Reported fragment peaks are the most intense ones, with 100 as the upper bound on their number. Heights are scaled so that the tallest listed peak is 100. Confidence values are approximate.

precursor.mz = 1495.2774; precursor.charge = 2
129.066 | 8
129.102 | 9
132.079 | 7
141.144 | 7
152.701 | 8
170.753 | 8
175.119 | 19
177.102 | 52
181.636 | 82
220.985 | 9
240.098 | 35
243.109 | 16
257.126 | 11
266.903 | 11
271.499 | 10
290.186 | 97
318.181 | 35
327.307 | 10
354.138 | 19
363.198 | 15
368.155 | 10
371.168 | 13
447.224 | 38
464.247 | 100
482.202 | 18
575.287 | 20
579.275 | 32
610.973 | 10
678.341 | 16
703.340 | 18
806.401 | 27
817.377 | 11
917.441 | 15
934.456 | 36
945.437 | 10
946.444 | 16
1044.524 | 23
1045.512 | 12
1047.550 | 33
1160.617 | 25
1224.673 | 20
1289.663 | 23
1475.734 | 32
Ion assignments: y(1) (175.119), y(3) (363.198), y(4) (464.247), y(5) (579.275), y(6) (678.341), y(7) (806.401), y(8) (934.456), y(9) (1047.550), y(10) (1160.617), y(11) (1289.663), y(12) (1475.734), b(2) (318.181), b(3) (447.224), b(4) (575.287), b(5) (703.340), b(6) (817.377), b(7) (945.437), b(8) (1044.524), y(8)-17 (917.441), a(1) (177.102), a(2) (290.186), int QN (243.109), int QQ (257.126), int QQN (371.168)
Leading candidate: (cam)-FLEQQNQVLQTKWELLQQVDTSTR (75%)
Neutral mass: 2988.540 Da

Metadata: Biological source: Mus musculus. Sample conditions: material: keratinocytes; genotype: Cre-inducible TurboID-MAP3K1 transgenic. The sample was digested using trypsin. The measurements used Orbitrap Eclipse as the mass spectrometer and HCD for fragmentation.